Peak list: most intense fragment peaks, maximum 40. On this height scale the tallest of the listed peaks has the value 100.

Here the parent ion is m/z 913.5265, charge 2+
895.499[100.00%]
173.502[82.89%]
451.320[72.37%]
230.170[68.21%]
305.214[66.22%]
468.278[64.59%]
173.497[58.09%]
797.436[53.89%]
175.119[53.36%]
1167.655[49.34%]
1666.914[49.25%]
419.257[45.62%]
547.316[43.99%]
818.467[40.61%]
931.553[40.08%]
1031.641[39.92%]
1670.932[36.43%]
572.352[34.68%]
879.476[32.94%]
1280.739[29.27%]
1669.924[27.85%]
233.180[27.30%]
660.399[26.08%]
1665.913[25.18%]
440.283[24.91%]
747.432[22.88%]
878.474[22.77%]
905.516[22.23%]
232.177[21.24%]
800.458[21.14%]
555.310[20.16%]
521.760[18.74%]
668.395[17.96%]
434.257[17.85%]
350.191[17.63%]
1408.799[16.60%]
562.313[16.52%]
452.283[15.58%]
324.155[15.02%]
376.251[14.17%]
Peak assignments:
y8 895.499
cleaved tag 305.214
y1 175.119
b1 419.257
b2 547.316
b5 818.467
b6 931.553
y5 572.352
b3 660.399
b4 747.432
y8-17 878.474
b5-18 800.458
int. PPE 324.155
Proposed peptide: (tmtpro)-NQLSALPPELGNLR
Match confidence: 0.99
Close rivals: nothing close
Modifications: a TMTpro tag on the N-terminus | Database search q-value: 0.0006 | Precursor neutral mass: 1825.038 Da | Residues whose order the peaks leave open: P7-E9, L10-L13

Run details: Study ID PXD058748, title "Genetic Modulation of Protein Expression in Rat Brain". Sample source (organism): Rattus norvegicus. The sample: material: whole brain. The peptides result from digestion with trypsin. The spectra come from Orbitrap Fusion, and fragmentation was by HCD.